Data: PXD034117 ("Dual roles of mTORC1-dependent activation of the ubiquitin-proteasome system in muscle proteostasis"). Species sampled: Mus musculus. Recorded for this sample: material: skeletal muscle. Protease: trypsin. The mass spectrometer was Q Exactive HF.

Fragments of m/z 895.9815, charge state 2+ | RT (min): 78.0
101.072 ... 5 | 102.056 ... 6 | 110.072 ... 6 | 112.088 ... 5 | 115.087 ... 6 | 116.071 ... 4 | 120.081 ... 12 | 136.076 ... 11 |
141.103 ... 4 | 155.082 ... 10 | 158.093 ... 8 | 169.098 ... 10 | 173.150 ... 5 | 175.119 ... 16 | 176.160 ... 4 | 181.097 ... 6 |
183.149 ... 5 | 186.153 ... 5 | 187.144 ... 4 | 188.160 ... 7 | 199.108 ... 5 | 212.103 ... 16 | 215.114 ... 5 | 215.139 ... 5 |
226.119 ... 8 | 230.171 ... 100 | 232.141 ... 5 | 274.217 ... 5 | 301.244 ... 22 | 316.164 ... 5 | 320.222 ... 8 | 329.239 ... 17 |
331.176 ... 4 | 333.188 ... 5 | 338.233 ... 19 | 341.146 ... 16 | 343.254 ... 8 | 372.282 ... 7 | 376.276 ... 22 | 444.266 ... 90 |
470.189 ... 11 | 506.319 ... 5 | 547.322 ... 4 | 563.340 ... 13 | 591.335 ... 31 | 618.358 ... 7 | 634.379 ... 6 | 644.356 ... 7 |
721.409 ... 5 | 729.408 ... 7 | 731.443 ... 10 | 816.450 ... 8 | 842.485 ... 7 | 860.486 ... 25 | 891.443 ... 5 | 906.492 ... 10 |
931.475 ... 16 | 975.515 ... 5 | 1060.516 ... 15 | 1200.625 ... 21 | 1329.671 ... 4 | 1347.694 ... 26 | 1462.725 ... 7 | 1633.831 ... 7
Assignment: [TMT6plex]-VDFPQDQ[Deamidated]LATLTGR
Certainty: 99%
Mods: a TMT 6/10/11-plex tag on the N-terminus and deamidation on Q7 | Molecular formula: C76[13C]4H128N19[15N]O26 | Theoretical neutral mass: 1789.9413 Da | Share of listed intensity explained: 69% | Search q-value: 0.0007 | Species: Mus musculus | Measured neutral mass: 1789.948 Da
Annotated peaks: y1 at 175.119, y2 at 232.141, y3 at 333.188, y5 at 547.322, y6 at 618.358, y7 at 731.443, y8 at 860.486, y9 at 975.515, y11 at 1200.625, y12 at 1347.694, y13 at 1462.725, b1 at 329.239, b2 at 444.266, b3 at 591.335, b5 at 816.450, b6 at 931.475, b7 at 1060.516, y1-NH3 at 158.093, y2-NH3 at 215.114, y3-NH3 at 316.164, y12-H2O at 1329.671, a1 at 301.244, a3 at 563.340, int. TL-CO at 187.144, int. TL at 215.139, int. PQ at 226.119, int. PQD at 341.146, int. PQDQ[Deamidated] at 470.189, Imm-Q at 101.072, Imm-R-NH3 at 112.088, Imm-F at 120.081, cleaved tag at 230.171